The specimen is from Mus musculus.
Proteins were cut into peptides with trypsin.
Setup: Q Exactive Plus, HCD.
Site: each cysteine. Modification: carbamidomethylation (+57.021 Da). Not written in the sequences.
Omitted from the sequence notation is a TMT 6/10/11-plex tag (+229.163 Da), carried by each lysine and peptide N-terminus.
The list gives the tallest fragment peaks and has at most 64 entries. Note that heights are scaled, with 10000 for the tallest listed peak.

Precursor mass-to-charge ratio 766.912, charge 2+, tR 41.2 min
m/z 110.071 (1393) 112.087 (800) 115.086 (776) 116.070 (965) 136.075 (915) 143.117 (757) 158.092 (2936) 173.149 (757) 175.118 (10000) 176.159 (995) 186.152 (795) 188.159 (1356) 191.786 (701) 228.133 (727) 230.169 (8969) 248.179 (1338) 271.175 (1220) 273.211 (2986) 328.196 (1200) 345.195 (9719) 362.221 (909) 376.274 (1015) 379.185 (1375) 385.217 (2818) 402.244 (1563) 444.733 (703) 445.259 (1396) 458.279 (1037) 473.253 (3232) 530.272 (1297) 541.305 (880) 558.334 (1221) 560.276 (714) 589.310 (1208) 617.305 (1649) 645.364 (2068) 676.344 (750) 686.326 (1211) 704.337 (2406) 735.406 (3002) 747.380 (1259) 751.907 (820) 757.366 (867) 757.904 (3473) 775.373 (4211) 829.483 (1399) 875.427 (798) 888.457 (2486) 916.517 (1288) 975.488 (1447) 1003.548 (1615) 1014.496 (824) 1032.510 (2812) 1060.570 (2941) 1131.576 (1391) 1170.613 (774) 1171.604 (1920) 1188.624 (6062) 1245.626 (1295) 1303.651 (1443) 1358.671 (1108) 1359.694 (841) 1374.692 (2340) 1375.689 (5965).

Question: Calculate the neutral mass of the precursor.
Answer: 1531.809 Da, found by subtracting 1.00728 from the m/z and multiplying the difference by 2.

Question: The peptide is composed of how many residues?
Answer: Length: 14 residues.

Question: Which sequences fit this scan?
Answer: DQGSSALSGVGGIR
Posterior probability: 0.99

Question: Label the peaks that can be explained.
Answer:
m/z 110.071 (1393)[unknown] 112.087 (800)[immonium R-NH3] 115.086 (776)[unknown] 116.070 (965)[unknown] 136.075 (915)[unknown] 143.117 (757)[unknown] 158.092 (2936)[y1-NH3] 173.149 (757)[unknown] 175.118 (10000)[y1] 176.159 (995)[unknown] 186.152 (795)[unknown] 188.159 (1356)[unknown] 191.786 (701)[unknown] 228.133 (727)[int(GGI)] 230.169 (8969)[cleaved tag] 248.179 (1338)[unknown] 271.175 (1220)[y2-NH3] 273.211 (2986)[unknown] 328.196 (1200)[y3-NH3] 345.195 (9719)[b1] 362.221 (909)[unknown] 376.274 (1015)[unknown] 379.185 (1375)[unknown] 385.217 (2818)[y4-NH3] 402.244 (1563)[y4] 444.733 (703)[unknown] 445.259 (1396)[a2] 458.279 (1037)[unknown] 473.253 (3232)[b2] 530.272 (1297)[b3] 541.305 (880)[y6-NH3] 558.334 (1221)[y6] 560.276 (714)[unknown] 589.310 (1208)[a4] 617.305 (1649)[b4] 645.364 (2068)[y7] 676.344 (750)[a5] 686.326 (1211)[b5-H2O] 704.337 (2406)[b5] 735.406 (3002)[unknown] 747.380 (1259)[a6] 751.907 (820)[unknown] 757.366 (867)[b6-H2O] 757.904 (3473)[prec-H2O(2+)] 775.373 (4211)[b6] 829.483 (1399)[y9] 875.427 (798)[unknown] 888.457 (2486)[b7] 916.517 (1288)[y10] 975.488 (1447)[b8] 1003.548 (1615)[y11] 1014.496 (824)[b9-H2O] 1032.510 (2812)[b9] 1060.570 (2941)[y12] 1131.576 (1391)[b10] 1170.613 (774)[y13-H2O] 1171.604 (1920)[y13-NH3] 1188.624 (6062)[y13] 1245.626 (1295)[b12] 1303.651 (1443)[unknown] 1358.671 (1108)[unknown] 1359.694 (841)[unknown] 1374.692 (2340)[unknown] 1375.689 (5965)[unknown].

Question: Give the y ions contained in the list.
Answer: y1, y4, y6, y7, y9, y10, y11, y12 and y13.

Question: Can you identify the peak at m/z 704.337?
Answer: m/z 704.337 corresponds to b5, i.e. the first 5 residues (DQGSS), charge 1+.

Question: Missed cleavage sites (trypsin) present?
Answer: Missed cleavages: none.